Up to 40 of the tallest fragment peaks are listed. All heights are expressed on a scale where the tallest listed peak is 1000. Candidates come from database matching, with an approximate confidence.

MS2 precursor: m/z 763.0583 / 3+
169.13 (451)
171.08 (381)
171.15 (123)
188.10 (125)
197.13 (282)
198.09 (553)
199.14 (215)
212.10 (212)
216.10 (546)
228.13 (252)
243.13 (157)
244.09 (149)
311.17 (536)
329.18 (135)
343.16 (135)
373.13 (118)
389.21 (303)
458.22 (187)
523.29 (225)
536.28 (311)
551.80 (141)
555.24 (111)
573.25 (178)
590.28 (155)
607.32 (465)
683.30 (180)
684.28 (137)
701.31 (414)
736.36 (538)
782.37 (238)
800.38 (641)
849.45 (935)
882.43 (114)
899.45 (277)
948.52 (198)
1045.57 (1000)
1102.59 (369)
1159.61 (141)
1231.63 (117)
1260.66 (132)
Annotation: 1045.57 y10, 849.45 y8, 800.38 b7, 198.09 b2-H2O, 216.10 b2, 736.36 y7, 311.17 b3-H2O, 607.32 y6, 169.13 int. PV-CO, 701.31 b6, 536.28 y5, 389.21 y4, 197.13 int. PV, 899.45 b8, 228.13 int. QV, 782.37 b7-H2O, 523.29 y10++, 199.14 int. VV, 212.10 int. NP, 948.52 y9, 458.22 b4, 683.30 b6-H2O, 573.25 b5, 243.13 int. LE, 244.09 int. DQ, 1159.61 y11, 684.28 b6-NH3, 329.18 b3, 343.16 int. DQV, 1260.66 y12, 188.10 a2, 171.15 int. VV-CO, 373.13 int. EDQ, 555.24 b5-H2O
Assignment: [Carbamidomethyl]-GTLEDQVVQTNPVLEAFGNAK - 0.75 / anything else - 0.25
Neutral mass: 2286.153 Da

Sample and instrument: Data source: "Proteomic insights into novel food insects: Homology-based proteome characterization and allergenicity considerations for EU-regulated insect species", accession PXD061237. The digestion used trypsin. Acquisition was done on Q Exactive HF.